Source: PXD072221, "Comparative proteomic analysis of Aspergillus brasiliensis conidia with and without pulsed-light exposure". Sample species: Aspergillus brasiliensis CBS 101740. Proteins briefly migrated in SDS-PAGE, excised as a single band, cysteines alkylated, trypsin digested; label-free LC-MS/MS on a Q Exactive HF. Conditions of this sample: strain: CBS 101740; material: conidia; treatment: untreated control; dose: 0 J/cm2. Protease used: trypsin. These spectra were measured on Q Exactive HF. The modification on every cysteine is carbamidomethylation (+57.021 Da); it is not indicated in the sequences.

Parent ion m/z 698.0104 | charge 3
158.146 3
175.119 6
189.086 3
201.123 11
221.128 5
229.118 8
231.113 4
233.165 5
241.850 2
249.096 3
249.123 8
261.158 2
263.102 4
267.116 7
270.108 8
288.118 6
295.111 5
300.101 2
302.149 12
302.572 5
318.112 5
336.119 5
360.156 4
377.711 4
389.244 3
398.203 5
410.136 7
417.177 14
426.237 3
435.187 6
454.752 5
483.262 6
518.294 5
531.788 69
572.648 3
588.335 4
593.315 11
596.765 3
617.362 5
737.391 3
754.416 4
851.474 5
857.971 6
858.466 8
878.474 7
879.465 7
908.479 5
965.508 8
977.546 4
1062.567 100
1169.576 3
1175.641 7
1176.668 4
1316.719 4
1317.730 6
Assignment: STM(ox)FDATFIPGGPHVETLR
Certainty: 99%
Cleavages seen: 12 of 18
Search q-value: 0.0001
Neutral mass: 2091.009 Da
Assigned peaks: 175.119: y1, 189.086: b2, 201.123: int VE-CO, 221.128: int TF-CO, 229.118: int VE, 231.113: int TF-H2O, 233.165: int FI-CO, 249.123: int TF, 261.158: int FI, 263.102: int FD, 267.116: int M(ox)F-CO, 270.108: int DAT-H2O, 288.118: int DAT, 295.111: int M(ox)F, 318.112: b3-H2O, 336.119: b3, 377.711: y6 2+, 389.244: y3, 410.136: int M(ox)FD, 426.237: y7 2+, 435.187: int FDAT, 454.752: y8 2+, 483.262: y9 2+, 518.294: y4, 531.788: y10 2+, 588.335: y11 2+, 617.362: y5, 737.391: y6-NH3, 754.416: y6, 851.474: y7, 908.479: y8, 965.508: y9, 1062.567: y10, 1175.641: y11